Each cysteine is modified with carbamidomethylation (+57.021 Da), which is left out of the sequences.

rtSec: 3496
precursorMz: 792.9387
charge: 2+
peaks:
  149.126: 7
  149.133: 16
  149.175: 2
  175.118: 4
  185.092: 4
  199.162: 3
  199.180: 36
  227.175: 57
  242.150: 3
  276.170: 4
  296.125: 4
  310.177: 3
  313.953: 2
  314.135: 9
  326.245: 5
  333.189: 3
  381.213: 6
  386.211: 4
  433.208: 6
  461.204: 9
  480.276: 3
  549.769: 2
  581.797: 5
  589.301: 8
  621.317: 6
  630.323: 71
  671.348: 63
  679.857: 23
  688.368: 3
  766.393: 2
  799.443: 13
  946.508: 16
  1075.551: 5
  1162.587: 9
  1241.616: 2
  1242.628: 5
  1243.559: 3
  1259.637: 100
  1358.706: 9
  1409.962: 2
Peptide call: LIVPSEFKPTSPNR
Confidence: 99%
Alternative assignments: none in contention
Modifications: none
Theoretical neutral mass: 1583.8671 Da
Precursor mass error: -2.7 ppm
Share of listed intensity explained: 87%
Bond coverage: 9 of 13
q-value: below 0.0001
Organism: Homo sapiens
Residues whose order the peaks leave open: P9-S11, P12-N13
Labelled peaks: 175.118 [y1] | 185.092 [int(PS)] | 199.180 [a2] | 227.175 [b2] | 276.170 [int(FK)] | 296.125 [int(PSE-18)] | 314.135 [int(PSE)] | 326.245 [b3] | 386.211 [y3] | 461.204 [int(PSEF)] | 581.797 [y10^2] | 589.301 [int(PSEFK)] | 621.317 [y11-18^2] | 630.323 [y11^2] | 671.348 [y6] | 679.857 [y12^2] | 799.443 [y7] | 946.508 [y8] | 1075.551 [y9] | 1162.587 [y10] | 1241.616 [y11-18] | 1259.637 [y11] | 1358.706 [y12]

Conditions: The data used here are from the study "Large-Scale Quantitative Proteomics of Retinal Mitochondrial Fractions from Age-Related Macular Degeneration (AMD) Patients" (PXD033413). The sample is from Homo sapiens. Sample conditions: material: retinal pigment epithelium, organelle-enriched fraction; clinical group: early AMD (Minnesota Grading System stage 2). Enzyme used for proteolysis: trypsin. The mass spectrometer was Orbitrap Fusion Lumos.